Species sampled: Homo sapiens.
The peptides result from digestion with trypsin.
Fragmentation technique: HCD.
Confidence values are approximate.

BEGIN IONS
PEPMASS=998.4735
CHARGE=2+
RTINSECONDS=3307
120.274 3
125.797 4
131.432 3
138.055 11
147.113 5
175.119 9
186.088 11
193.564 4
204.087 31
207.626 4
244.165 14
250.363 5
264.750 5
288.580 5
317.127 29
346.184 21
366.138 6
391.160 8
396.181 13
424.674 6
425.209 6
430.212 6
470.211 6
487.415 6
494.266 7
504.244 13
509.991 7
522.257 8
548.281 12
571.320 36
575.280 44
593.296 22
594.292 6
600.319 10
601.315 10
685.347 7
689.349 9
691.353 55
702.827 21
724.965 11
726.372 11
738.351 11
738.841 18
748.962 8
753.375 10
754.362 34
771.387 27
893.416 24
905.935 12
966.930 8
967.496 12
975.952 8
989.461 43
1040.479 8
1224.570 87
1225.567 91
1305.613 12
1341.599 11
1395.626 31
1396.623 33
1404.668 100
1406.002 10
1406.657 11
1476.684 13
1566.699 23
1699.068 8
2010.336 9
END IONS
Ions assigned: {"175.119": "y1", "346.184": "y4", "594.292": "y6", "691.353": "y7", "893.416": "y9", "1040.479": "y10", "1224.570": "y12", "1395.626": "y14", "186.088": "b2", "317.127": "b3", "430.212": "b4", "600.319": "b6", "771.387": "b8", "470.211": "b5-17", "753.375": "b8-18", "754.362": "b8-17", "989.461": "prec-17^2", "1225.567": "y12 M+1", "1396.623": "y14 M+1"}
Matches:
* GQMLGLGNPSFSDPFTGGGR via the M+1 peak [0.90]
Modified residues: none | Share of listed intensity explained: 46%